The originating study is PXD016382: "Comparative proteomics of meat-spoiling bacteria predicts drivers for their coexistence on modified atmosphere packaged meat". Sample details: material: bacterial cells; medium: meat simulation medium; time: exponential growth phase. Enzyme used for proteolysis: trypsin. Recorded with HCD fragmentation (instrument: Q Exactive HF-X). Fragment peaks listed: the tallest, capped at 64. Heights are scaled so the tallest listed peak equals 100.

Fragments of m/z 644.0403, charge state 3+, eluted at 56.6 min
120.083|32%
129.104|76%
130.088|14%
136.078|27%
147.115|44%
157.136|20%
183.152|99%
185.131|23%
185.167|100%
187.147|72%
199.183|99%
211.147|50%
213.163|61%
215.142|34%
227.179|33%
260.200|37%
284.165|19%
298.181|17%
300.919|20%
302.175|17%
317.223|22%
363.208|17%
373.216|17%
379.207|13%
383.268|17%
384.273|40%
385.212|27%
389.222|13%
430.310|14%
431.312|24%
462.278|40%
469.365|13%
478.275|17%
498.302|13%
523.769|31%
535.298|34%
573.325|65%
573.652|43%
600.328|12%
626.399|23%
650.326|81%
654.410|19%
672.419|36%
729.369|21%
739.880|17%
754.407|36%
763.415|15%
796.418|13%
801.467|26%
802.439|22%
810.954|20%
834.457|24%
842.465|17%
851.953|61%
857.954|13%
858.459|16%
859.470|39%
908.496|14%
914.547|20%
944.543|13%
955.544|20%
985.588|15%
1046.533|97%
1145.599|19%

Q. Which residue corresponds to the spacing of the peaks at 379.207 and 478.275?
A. The spacing of 99.068 matches valine (V), whose residue mass is 99.068.

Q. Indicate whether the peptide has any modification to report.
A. Yes, this peptide carries deamidation on N13.

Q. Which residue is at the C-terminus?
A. Lysine, i.e. K.

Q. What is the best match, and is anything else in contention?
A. IVPLSFKVPDAIN[Deamidated]GVTMK - 99%

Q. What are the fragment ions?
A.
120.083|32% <F immonium>
129.104|76% <y1-H2O>
130.088|14% <y1-NH3>
136.078|27% <unassigned>
147.115|44% <y1>
157.136|20% <unassigned>
183.152|99% <unassigned>
185.131|23% <unassigned>
185.167|100% <a2>
187.147|72% <unassigned>
199.183|99% <unassigned>
211.147|50% <unassigned>
213.163|61% <b2>
215.142|34% <unassigned>
227.179|33% <unassigned>
260.200|37% <unassigned>
284.165|19% <unassigned>
298.181|17% <internal PLS>
300.919|20% <unassigned>
302.175|17% <unassigned>
317.223|22% <unassigned>
363.208|17% <internal SFK>
373.216|17% <unassigned>
379.207|13% <y3>
383.268|17% <unassigned>
384.273|40% <unassigned>
385.212|27% <internal IN[Deamidated]GV>
389.222|13% <unassigned>
430.310|14% <unassigned>
431.312|24% <unassigned>
462.278|40% <internal SFKV>
469.365|13% <unassigned>
478.275|17% <y4>
498.302|13% <unassigned>
523.769|31% <y10++>
535.298|34% <y5>
573.325|65% <unassigned>
573.652|43% <unassigned>
600.328|12% <unassigned>
626.399|23% <unassigned>
650.326|81% <y6>
654.410|19% <unassigned>
672.419|36% <internal PLSFKV>
729.369|21% <unassigned>
739.880|17% <unassigned>
754.407|36% <y14++>
763.415|15% <y7>
796.418|13% <unassigned>
801.467|26% <unassigned>
802.439|22% <y15-NH3++>
810.954|20% <y15++>
834.457|24% <y8>
842.465|17% <unassigned>
851.953|61% <unassigned>
857.954|13% <unassigned>
858.459|16% <unassigned>
859.470|39% <y16++>
908.496|14% <unassigned>
914.547|20% <unassigned>
944.543|13% <unassigned>
955.544|20% <unassigned>
985.588|15% <unassigned>
1046.533|97% <y10>
1145.599|19% <y11>